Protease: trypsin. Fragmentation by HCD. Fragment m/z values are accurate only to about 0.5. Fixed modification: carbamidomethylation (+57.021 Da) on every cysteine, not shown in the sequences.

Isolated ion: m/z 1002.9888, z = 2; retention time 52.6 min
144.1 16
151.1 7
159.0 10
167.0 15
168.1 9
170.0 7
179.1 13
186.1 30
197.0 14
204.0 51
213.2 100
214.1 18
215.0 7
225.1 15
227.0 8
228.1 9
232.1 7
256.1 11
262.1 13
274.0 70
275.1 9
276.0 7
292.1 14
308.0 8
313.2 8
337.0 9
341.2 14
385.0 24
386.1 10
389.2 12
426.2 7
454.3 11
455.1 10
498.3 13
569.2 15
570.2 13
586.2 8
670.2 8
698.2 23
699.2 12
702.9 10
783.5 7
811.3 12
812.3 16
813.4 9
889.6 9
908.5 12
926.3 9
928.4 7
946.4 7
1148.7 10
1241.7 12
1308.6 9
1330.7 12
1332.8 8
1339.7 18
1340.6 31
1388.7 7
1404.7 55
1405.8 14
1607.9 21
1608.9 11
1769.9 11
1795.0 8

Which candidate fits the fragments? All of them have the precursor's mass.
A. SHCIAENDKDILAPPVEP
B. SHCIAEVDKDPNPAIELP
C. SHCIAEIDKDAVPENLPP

Selected: C, SHCIAEIDKDAVPENLPP. Matched b and y ions stand at 9 for A, 6 for B and 11 for C.

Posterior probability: 0.99
Annotated peaks: 197.0 = a(2); 213.2 = y(2); 225.1 = b(2); 308.0 = y(3)-H2O; 385.0 = b(3); 498.3 = b(4); 569.2 = b(5) or y(5); 698.2 = b(6); 699.2 = b(6) iso1; 811.3 = b(7); 908.5 = b(8)-H2O; 926.3 = b(8); 1339.7 = b(12)